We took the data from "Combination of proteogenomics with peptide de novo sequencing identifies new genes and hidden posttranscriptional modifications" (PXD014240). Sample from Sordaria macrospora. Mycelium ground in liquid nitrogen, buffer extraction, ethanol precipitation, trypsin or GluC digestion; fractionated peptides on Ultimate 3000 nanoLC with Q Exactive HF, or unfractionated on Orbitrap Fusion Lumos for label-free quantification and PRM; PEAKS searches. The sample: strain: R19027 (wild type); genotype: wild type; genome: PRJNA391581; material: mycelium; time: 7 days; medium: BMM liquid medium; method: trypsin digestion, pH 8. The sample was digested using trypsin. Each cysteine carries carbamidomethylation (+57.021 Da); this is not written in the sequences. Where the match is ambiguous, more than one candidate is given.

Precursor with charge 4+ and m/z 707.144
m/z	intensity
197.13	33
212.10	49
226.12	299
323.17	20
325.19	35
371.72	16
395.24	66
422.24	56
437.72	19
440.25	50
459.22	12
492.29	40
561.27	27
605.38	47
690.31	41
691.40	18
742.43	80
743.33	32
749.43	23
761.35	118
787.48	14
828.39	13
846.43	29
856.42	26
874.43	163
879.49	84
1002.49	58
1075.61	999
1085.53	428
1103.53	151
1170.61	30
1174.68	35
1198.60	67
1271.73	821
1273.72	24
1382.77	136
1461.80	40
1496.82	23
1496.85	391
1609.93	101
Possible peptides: {"SGLGM(ox)VEAIQTILPQPVPVHHLGLFR": "99%"}
Modifications: oxidation on M5; Theoretical neutral mass: 2824.5422 Da; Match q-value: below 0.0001; Taxon: Sordaria macrospora; Residues whose order the peaks leave open: S1-V6, P14-Q15, P18-V19, G23-R26
Fragment assignments:
197.13: PV internal
226.12: PQ internal
323.17: PQP internal
325.19: QPV internal
371.72: y(6)^2
422.24: PQPV internal
440.25: y(7)^2
492.29: y(4)
561.27: b(6)
605.38: y(5)
690.31: b(7)
742.43: y(6)
743.33: b(8)-18
761.35: b(8)
856.42: b(9)-18
874.43: b(9)
879.49: y(7)
1002.49: b(10)
1075.61: y(9)
1085.53: b(11)-18
1103.53: b(11)
1174.68: y(10)
1271.73: y(11)
1382.77: y(12)-17
1496.85: y(13)
1609.93: y(14)